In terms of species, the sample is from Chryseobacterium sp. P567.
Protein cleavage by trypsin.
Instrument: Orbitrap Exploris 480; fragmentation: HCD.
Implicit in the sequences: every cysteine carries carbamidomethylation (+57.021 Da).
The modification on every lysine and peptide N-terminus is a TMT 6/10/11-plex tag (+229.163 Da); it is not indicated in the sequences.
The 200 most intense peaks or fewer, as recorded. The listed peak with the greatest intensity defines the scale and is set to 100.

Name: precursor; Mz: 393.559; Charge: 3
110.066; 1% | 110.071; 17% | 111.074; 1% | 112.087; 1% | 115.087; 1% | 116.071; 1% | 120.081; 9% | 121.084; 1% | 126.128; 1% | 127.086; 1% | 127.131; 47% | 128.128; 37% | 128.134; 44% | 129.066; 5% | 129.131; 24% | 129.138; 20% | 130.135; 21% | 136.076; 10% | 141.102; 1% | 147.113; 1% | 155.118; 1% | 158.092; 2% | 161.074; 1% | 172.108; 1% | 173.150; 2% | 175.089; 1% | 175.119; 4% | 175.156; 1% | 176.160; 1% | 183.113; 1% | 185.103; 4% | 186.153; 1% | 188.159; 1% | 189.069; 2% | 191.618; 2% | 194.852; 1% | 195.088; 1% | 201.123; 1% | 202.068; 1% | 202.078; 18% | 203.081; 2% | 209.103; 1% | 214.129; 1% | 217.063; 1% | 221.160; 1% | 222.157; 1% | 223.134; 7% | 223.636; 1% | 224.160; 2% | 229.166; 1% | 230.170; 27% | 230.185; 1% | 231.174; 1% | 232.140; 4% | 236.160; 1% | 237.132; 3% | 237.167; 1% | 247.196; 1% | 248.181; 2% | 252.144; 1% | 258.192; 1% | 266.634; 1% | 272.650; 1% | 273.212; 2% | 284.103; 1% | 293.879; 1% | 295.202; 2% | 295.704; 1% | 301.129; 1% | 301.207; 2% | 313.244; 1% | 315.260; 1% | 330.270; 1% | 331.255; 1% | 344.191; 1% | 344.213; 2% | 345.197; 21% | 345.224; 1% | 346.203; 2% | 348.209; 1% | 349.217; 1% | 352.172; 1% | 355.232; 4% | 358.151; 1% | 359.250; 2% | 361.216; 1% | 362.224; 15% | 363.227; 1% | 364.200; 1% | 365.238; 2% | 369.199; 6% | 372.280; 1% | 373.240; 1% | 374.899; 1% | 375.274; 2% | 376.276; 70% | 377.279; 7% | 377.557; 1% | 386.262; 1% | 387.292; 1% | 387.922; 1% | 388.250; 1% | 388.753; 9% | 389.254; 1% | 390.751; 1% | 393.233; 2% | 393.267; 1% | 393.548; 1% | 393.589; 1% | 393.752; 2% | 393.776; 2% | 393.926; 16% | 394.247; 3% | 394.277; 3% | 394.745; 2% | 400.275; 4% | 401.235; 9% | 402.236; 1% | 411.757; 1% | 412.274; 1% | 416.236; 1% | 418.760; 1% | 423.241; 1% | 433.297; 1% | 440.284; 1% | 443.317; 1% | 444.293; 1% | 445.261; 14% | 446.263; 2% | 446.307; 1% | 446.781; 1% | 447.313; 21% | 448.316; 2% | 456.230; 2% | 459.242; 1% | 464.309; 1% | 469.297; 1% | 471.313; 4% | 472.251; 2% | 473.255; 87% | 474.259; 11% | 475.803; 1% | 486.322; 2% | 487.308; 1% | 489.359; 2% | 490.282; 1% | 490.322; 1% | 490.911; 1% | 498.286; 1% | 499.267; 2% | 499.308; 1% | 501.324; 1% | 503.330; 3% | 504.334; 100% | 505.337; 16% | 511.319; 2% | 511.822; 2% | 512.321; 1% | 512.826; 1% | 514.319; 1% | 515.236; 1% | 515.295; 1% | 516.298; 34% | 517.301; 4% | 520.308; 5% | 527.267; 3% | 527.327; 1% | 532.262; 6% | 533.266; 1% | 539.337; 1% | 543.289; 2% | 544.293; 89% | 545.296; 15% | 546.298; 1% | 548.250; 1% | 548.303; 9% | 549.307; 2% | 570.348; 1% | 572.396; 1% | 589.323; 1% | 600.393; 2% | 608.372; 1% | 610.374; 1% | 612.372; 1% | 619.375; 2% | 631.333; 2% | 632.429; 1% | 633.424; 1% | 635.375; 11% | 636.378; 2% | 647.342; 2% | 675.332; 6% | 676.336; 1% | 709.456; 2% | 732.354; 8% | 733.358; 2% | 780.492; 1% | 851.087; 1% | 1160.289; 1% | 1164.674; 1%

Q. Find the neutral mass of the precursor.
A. 1177.655 Da, calculated as (m/z − 1.00728) × 3.

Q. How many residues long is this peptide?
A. Peptide length = 7 residues.

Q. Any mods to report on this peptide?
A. No, none to report.

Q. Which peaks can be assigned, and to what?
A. 376.28 y1, 447.31 y2, 224.16 y2^2, 504.33 y3, 635.38 y4, 345.20 b1, 473.26 b2, 544.29 b3, 675.33 b4, 732.35 b5, 359.25 y1-17, 486.32 y3-18, 487.31 y3-17, 456.23 b2-17, 527.27 b3-17, 445.26 a2, 516.30 a3, 647.34 a4, 129.07 int GA, 161.07 int MG-28, 189.07 int MG, 230.17 tag ion, 126.13 reporter, 127.13 reporter, 128.13 reporter, 128.13 reporter, 129.13 reporter, 129.14 reporter, 130.14 reporter, 231.17 tag ion iso1, 346.20 b1 iso1, 377.28 y1 iso1, 446.26 a2 iso1, 448.32 y2 iso1, 474.26 b2 iso1, 505.34 y3 iso1, 517.30 a3 iso1, 545.30 b3 iso1, 546.30 b3 iso2, 636.38 y4 iso1, 676.34 b4 iso1, 733.36 b5 iso1

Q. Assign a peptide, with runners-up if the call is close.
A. DQAMGAK (99%)

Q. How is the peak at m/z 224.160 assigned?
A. The peak at m/z 224.160 belongs to y2^2, i.e. the last 2 residues (AK), charge 2+.